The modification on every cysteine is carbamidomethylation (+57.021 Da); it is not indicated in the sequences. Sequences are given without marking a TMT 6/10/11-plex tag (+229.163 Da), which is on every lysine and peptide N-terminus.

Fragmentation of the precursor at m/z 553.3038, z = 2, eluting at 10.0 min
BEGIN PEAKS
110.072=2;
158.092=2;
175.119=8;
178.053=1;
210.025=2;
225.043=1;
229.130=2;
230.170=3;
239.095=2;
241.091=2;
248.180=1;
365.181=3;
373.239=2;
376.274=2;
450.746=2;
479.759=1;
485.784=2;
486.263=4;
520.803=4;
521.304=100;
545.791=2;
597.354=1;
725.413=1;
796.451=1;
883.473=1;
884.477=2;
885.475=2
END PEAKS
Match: GNM(+15.99)LQAAR (60%)
Peak assignments:
y1-NH3	158.09
y1	175.12
y2-NH3	229.13
whole tag	230.17
a2	373.24
precursor-CH4SO^2	521.30
b4-CH4SO	597.35
b5-CH4SO	725.41
b6-CH4SO	796.45

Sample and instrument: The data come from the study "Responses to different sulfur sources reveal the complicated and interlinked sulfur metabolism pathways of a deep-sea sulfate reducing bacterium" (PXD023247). The sample derives from Oceanidesulfovibrio marinus. Experimental condition: run type: fraction series; strain: CS1; material: cells. The digest was prepared with trypsin. Measured on Q Exactive Plus (HCD).